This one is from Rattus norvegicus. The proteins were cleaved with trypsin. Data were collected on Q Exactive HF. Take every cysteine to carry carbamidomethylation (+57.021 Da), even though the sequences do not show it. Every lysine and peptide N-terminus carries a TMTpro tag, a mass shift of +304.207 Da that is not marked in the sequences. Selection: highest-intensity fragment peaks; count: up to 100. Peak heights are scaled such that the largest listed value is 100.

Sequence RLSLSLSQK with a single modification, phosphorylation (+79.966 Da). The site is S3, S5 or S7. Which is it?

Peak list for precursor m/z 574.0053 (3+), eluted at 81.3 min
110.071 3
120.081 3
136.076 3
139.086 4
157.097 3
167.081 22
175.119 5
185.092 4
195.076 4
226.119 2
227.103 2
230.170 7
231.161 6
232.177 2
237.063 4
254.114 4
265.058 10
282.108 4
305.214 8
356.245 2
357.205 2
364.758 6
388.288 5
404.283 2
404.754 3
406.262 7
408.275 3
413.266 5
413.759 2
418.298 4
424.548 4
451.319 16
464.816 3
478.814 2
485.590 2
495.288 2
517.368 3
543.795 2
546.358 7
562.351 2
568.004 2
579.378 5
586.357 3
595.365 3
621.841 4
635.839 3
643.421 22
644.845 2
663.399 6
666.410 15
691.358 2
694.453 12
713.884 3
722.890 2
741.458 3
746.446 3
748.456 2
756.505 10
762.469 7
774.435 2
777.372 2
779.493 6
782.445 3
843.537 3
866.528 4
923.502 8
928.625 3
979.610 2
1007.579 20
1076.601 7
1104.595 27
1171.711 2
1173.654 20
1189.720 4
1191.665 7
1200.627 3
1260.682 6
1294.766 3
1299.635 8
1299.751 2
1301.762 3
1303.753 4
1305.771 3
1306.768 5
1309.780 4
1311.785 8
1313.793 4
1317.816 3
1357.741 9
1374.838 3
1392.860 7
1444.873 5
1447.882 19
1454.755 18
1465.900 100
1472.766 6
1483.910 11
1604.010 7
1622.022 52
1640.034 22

The location is S3: RLS(ph)LSLSQK. The assignment to S3 agrees with y5 at 866.528 and y6 at 979.610, while the assignment to S5 does not. Supporting ion data: y3 at 666.410, y4 at 779.493 and y5 at 866.528. Fit: S3, not S7.

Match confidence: near certain, 99%
Assignments: 231.161: b1 2+, 305.214: tag ion, 451.319: y1, 478.814: b6-H3PO4 2+, 562.351: y2-NH3, 568.004: prec-H2O 3+, 579.378: y2, 586.357: b8-H3PO4 2+, 621.841: y8-NH3 2+, 643.421: b3-H3PO4, 666.410: y3, 756.505: b4-H3PO4, 762.469: y4-NH3, 779.493: y4, 843.537: b5-H3PO4, 866.528: y5, 923.502: b5-H2O, 979.610: y6, 1171.711: b8-H3PO4